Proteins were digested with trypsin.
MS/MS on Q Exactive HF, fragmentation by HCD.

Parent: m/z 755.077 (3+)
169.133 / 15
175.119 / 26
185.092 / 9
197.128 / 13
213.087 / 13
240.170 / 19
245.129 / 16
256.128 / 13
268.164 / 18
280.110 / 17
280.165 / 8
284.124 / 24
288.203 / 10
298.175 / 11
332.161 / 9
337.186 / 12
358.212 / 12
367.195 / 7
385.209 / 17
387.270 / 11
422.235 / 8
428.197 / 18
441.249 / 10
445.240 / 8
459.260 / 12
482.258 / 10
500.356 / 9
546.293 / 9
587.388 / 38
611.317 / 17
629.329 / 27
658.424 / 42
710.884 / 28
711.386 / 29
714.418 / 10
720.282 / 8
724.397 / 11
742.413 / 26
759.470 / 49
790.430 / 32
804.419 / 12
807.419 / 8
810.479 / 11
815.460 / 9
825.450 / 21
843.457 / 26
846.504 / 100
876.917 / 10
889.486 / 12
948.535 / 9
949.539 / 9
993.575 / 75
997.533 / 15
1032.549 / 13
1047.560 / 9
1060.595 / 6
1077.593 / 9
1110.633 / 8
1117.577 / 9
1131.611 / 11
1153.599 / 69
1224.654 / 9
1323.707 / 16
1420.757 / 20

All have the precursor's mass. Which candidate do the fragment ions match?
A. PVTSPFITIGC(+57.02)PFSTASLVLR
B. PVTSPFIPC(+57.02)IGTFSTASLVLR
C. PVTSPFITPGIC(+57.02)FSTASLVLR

Answer C: PVTSPFITPGIC(+57.02)FSTASLVLR. b and y ions with a match: 18 for A, 15 for B and 21 for C.

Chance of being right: 99%
What each peak is:
175.119,y1 +R
288.203,y2 +L
387.270,y3 +V
500.356,y4 +L
587.388,y5 +S
658.424,y6 +A
759.470,y7 +T
846.504,y8 +S
993.575,y9 +F
1153.599,y10 +C(+57.02)
1323.707,y12 +GI
1420.757,y13 +P
710.884,y13++
197.128,b2 +PV
298.175,b3 +T
385.209,b4 +S
482.258,b5 +P
629.329,b6 +F
742.413,b7 +I
843.457,b8 +T
997.533,b10 +PG
280.165,b3-H2O
367.195,b4-H2O
611.317,b6-H2O
724.397,b7-H2O
825.450,b8-H2O
169.133,a2
714.418,a7
815.460,a8
185.092,int(SP)
245.129,int(PF)
256.128,int(TPG)
268.164,int(PGI)
332.161,int(SPF)
358.212,int(PFI)
428.197,int(PGIC(+57.02))
459.260,int(PFIT)
711.386,y13++ iso1